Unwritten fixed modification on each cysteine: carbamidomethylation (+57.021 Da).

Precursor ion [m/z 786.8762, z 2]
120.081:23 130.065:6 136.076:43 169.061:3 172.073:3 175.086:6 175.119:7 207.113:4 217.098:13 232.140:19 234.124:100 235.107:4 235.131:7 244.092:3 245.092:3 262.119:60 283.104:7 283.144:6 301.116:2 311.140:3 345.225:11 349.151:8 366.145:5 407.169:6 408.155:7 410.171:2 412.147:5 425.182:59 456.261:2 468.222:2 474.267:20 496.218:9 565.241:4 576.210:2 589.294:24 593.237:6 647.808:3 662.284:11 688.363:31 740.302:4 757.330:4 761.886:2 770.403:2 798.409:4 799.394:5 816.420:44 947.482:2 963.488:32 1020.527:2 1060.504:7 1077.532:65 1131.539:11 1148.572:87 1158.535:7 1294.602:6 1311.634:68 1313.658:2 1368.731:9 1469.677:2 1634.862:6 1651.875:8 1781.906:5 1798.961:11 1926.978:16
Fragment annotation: 120.081 -> immonium F, 136.076 -> immonium Y, 175.119 -> y1, 207.113 -> int. YA-CO, 232.140 -> y2, 234.124 -> a2, 235.107 -> int. YA, 245.092 -> b2-NH3, 262.119 -> b2, 283.144 -> int. FY-CO, 311.140 -> int. FY, 345.225 -> y3, 349.151 -> int. YAN, 407.169 -> b3-H2O, 408.155 -> b3-NH3, 425.182 -> b3, 456.261 -> y4-H2O, 468.222 -> a4, 474.267 -> y4, 496.218 -> b4, 589.294 -> y5, 593.237 -> b5-NH3, 647.808 -> y11-NH3++, 688.363 -> y6, 740.302 -> b6-NH3, 757.330 -> b6, 798.409 -> y7-H2O, 799.394 -> y7-NH3, 816.420 -> y7, 963.488 -> y8, 1060.504 -> y9-NH3, 1077.532 -> y9, 1131.539 -> y10-NH3, 1148.572 -> y10, 1294.602 -> y11-NH3, 1311.634 -> y11
Likeliest peptide: NFYANFQVDEIGR (0.99)
PTMs: none; Elemental formula: C71H101N19O22; Monoisotopic mass: 1571.7369 Da; Precursor error: +0.6 ppm; Matched intensity: 84%; Bond coverage: 11 of 12; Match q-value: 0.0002; Measured neutral mass: 1571.738 Da

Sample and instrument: Sample from Arabidopsis thaliana. Sample conditions: strain: Col-0; material: root; treatment: biotin 150 µM, 1 h; extract: streptavidin pull-down of biotinylated proteins. Proteolysis: trypsin. Tandem mass spectra were obtained on Q Exactive HF. Peaks come from MaxQuant's processed lists, in which most multiply charged fragments are given as 1+.